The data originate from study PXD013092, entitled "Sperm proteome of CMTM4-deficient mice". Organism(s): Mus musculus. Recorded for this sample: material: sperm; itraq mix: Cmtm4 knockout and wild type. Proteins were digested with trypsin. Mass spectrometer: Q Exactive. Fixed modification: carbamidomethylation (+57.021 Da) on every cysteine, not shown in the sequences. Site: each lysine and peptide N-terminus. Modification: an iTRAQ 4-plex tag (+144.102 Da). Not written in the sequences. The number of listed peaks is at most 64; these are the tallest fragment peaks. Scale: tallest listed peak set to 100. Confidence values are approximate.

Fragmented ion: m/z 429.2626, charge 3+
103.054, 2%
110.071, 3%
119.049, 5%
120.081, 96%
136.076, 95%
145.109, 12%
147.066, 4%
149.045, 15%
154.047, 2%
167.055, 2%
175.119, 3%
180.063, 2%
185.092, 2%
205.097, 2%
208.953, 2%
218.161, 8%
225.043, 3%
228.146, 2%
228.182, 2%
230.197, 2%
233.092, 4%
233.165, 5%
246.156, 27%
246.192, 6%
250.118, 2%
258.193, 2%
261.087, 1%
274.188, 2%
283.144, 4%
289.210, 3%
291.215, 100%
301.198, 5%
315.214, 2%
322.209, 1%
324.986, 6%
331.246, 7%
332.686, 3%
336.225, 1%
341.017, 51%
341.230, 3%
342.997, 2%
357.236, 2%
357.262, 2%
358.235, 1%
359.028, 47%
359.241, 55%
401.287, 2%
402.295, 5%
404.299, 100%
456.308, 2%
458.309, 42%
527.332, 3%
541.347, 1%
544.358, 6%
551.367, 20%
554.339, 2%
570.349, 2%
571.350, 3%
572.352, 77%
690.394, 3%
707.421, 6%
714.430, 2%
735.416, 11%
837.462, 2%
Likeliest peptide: TLVNYFLK (99%)
Mods: only the fixed ones | Theoretical neutral mass: 1284.7685 Da | Precursor error: -2.0 ppm | Share of listed intensity explained: 75% | Measured neutral mass: 1284.766 Da | Order taken from the database: none
Peak identities: {"immonium F": 120.081, "immonium Y": 136.076, "cleaved tag": 145.109, "a1": 218.161, "b1": 246.156, "y1-NH3": 274.188, "y1": 291.215, "a2": 331.246, "b2-H2O": 341.230, "b2": 359.241, "y2": 404.299, "b3": 458.309, "a4": 544.358, "y3": 551.367, "b4-H2O": 554.339, "b4": 572.352, "a5": 707.421, "y4": 714.430, "b5": 735.416}